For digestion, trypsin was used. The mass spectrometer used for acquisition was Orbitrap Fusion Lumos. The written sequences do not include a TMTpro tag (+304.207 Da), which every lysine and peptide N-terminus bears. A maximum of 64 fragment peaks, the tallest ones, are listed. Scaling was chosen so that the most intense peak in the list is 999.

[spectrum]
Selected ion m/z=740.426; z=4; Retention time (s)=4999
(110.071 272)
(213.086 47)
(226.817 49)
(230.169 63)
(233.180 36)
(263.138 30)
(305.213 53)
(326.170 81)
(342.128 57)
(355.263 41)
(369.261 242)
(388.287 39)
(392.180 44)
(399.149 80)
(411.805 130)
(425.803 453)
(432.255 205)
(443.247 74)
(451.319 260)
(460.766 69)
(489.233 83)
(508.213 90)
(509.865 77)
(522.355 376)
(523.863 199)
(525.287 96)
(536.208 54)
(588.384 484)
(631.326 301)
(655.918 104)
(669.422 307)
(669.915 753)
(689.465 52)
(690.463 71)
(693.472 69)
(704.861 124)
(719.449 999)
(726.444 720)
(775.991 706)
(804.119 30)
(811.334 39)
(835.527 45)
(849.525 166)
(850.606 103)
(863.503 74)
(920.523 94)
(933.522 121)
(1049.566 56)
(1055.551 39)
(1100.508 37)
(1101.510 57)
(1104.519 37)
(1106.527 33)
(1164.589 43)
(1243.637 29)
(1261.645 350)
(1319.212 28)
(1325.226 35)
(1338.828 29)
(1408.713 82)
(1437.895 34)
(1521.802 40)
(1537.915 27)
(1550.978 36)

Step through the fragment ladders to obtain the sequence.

Charge 4+ and m/z 740.426 put the neutral mass of the precursor at 2957.675 Da.

y series | from C-terminus | start H2O + H+ (19.018):
y1 451.319: +432.301 = K(+304.21)
y2 522.355: +71.036 = A
y3 669.422: +147.067 = F
y4 726.444: +57.022 = G
y5 863.503: +137.059 = H
y6 920.523: +57.020 = G
y7 1049.566: +129.043 = E
y8 1164.589: +115.023 = D
y9 1261.645: +97.056 = P
y10 1408.713: +147.068 = F
y11 1521.802: +113.089 = L/I
Gap between the last y ion and the whole peptide (MH+): 1436.88 = residues not identified by this step

b series, read from the N-terminus, starting from a proton (1.007):
b2 850.606: +849.599 = perhaps K(+304.21) + L/I, after taking off the terminal +304.21 (order unknown)
b? 1338.828: +488.222 = residues not identified by this step
b? 1437.895: +99.067 = V
b? 1550.978: +113.083 = L/I

Partial sequence: [849.599][488.222]VLFPDEGHGFAK. L = Leu or Ile.

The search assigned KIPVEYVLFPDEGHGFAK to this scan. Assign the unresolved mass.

849.599 = [+304.2071]-K[+304.2071]I (calculated 849.593)
488.222 = PVEY (calculated 488.227)
The peptide's calculated mass is 2957.684 Da.

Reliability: almost certain
Peak identities: 719.449 b7++, 669.915 b6++, 726.444 y4, 775.991 b8++, 588.384 b5++, 425.803 b2++, 522.355 y2, 1261.645 y9, 669.422 y3, 631.326 y9++, 110.071 imm H, 451.319 y1, 369.261 b1++, 432.255 y5++, 523.863 b4++, 849.525 b9++, 704.861 y10++, 850.606 b2, 525.287 y7++, 920.523 y6, 489.233 internal PVEY, 1408.713 y10, 326.170 internal PVE, 399.149 internal PDEG, 863.503 y5, 460.766 y6++, 342.128 internal PDE, 1049.566 y7, 536.208 internal PDEGH, 305.213 cleaved tag, 213.086 internal PD, 392.180 internal VEY, 1164.589 y8, 1521.802 y11, 1550.978 b8, 1437.895 b7, 263.138 internal YV, 1243.637 y9-H2O, 1338.828 b6